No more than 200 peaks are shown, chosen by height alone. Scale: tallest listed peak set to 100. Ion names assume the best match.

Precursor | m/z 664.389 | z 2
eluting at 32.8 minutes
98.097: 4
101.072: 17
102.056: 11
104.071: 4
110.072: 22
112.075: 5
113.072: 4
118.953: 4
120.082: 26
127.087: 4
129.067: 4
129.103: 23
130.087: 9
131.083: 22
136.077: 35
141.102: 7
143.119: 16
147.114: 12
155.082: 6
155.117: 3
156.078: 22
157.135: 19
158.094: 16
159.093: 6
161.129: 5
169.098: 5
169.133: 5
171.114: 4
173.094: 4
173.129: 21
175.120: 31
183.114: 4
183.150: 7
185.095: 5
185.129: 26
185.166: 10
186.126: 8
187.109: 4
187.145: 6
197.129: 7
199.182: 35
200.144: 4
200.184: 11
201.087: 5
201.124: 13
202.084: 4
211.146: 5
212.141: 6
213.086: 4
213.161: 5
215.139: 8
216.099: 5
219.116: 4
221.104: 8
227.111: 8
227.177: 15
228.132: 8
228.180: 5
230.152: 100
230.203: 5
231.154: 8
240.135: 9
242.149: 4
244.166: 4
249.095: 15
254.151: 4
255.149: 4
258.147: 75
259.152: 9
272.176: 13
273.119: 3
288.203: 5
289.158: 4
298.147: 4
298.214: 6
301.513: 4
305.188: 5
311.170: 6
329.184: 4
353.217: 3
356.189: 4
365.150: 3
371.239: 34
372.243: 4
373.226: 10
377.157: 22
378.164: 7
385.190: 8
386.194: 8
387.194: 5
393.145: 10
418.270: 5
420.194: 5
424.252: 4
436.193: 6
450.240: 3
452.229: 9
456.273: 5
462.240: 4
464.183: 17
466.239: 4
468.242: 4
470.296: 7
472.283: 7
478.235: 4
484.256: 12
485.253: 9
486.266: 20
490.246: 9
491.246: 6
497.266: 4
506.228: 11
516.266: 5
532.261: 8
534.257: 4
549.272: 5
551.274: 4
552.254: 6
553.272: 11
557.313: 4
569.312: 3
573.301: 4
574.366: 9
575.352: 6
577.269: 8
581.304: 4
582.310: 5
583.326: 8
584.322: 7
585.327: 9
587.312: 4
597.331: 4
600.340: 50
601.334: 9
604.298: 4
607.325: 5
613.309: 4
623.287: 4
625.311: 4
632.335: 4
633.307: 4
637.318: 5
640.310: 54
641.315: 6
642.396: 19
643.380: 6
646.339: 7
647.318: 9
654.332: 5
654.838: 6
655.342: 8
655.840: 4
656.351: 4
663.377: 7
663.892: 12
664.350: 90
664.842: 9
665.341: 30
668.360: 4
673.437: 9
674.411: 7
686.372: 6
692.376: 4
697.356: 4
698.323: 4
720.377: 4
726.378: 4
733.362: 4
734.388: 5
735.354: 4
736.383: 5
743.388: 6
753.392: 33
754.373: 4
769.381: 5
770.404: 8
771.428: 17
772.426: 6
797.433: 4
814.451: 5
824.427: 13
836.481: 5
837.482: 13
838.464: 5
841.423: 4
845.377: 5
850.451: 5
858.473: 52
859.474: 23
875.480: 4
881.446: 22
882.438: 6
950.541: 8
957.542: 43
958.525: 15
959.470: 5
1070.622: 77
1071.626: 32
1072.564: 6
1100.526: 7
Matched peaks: 175.120 y1, 272.176 y2, 373.226 y3, 472.283 y4, 642.396 y6, 771.428 y7, 858.473 y8, 957.542 y9, 1070.622 y10, 258.147 b2, 470.296 b4, 686.372 b6, 743.388 b7, 158.094 y1-NH3, 255.149 y2-NH3, 356.189 y3-NH3, 240.135 b2-H2O, 353.217 b3-H2O, 668.360 b6-H2O, 838.464 b8-H2O, 131.083 a1, 230.152 a2, 102.056 immonium E, 231.154 a2+i, 259.152 b2+i, 772.426 y7+i, 859.474 y8+i, 1071.626 y10+i
Suggested sequence: [Carbamidomethyl]-TVLVSEGIVTPR (0.50); else none of these (0.50)
Neutral mass: 1326.763 Da

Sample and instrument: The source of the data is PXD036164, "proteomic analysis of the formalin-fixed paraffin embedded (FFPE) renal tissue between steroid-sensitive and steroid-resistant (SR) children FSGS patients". Biological source: Homo sapiens. Conditions of this sample: material: kidney biopsy, formalin-fixed paraffin-embedded; clinical group: focal segmental glomerulosclerosis (children). Enzymatic digestion was performed using trypsin. The measurements used Q Exactive HF as the mass spectrometer and HCD for fragmentation.